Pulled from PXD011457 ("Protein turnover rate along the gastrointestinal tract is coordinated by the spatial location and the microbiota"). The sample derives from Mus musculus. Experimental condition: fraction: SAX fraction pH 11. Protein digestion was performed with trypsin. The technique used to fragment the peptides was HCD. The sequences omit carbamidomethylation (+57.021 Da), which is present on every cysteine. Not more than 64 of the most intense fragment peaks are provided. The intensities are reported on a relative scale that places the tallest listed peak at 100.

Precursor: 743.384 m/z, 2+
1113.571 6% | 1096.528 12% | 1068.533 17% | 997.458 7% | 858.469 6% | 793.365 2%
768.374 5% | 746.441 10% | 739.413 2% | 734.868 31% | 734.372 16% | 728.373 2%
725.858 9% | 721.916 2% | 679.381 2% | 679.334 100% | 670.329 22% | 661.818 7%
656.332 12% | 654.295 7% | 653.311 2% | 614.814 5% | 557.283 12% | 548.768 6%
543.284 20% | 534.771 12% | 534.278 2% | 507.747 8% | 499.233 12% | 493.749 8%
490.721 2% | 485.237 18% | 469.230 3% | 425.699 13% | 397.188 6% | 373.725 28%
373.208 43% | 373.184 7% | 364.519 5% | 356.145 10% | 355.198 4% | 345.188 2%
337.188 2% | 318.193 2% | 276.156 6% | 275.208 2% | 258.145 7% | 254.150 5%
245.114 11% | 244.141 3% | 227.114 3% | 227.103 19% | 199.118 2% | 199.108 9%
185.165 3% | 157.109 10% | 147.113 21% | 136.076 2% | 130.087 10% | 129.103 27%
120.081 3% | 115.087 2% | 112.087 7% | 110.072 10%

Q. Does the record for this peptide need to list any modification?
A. No modification to report.

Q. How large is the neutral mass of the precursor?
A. That works out to 1484.753 Da: (m/z − 1.00728) × 2.

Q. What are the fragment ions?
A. 147.113: y1 +K, 276.156: y2 +E, 373.208: y3 +P, 244.141: b2 +RS, 373.184: b3 +E, 654.295: b6 +SGH, 507.747: b9++ +RGF, 557.283: b10++ +V, 670.329: b12++ +PE, 129.103: y1-H2O, 130.087: y1-NH3, 258.145: y2-H2O, 355.198: y3-H2O, 656.332: y12-H2O++, 227.114: b2-NH3, 793.365: b7-NH3, 397.188: b7-NH3++, 425.699: b8-NH3++, 997.458: b9-NH3, 1096.528: b10-NH3, 548.768: b10-NH3++, 661.818: b12-NH3++, 345.188: a3, 734.372: parent-H2O++, 734.868: parent-NH3++, 199.108: internal-PE-CO, 227.103: internal-PE, 110.072: imm(H), 112.087: imm(R-NH3), 120.081: imm(F)

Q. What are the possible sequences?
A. {"RSESGHRGFVPEK": "99%"}

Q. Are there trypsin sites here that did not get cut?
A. 2 (after R1 and R7).

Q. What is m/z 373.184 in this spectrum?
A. Assignment for m/z 373.184: b3, i.e. the first 3 residues (RSE), charge 1+.